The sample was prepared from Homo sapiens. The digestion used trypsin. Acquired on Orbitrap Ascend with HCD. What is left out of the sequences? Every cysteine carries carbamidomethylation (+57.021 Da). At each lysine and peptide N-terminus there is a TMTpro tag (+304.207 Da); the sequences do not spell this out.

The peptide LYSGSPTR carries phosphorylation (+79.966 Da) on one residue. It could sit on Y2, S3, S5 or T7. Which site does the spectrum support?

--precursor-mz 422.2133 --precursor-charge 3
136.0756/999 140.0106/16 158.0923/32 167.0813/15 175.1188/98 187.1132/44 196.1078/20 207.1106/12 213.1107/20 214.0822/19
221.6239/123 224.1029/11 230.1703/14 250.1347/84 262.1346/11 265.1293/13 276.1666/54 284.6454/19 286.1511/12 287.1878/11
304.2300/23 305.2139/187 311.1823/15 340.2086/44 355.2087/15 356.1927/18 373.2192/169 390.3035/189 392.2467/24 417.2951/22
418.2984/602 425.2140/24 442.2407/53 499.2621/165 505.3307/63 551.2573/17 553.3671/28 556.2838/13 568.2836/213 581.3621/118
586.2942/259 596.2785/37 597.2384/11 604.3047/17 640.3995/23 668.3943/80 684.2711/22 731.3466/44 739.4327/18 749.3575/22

Take y5 at 597.2384 and b3 at 668.3943: this evidence fits S5 and not S3. Agreement with y3^2 at 187.1132, y2 at 276.1666 and y3 at 373.2192 is found for S5 but not for T7. Judged by b2 at 581.3621, b3 at 668.3943 and y6 at 684.2711, the fit is to S5 and not to Y2. Site: S5. Peptide: LYSGS(ph)PTR.

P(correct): 99%
Fragment annotation:
imm(Y) 136.0756
y1-NH3 158.0923
y1 175.1188
y3^2 187.1132
y4-H3PO4^2 221.6239
y5-H3PO4^2 250.1347
y2 276.1666
cleaved tag 305.2139
y3-H2O 355.2087
y3-NH3 356.1927
y3 373.2192
a1 390.3035
b1 418.2984
y4-H3PO4 442.2407
y5-H3PO4 499.2621
a2 553.3671
b2 581.3621
y6-H3PO4 586.2942
y5 597.2384
a3 640.3995
b3 668.3943
y6 684.2711
y7-H3PO4 749.3575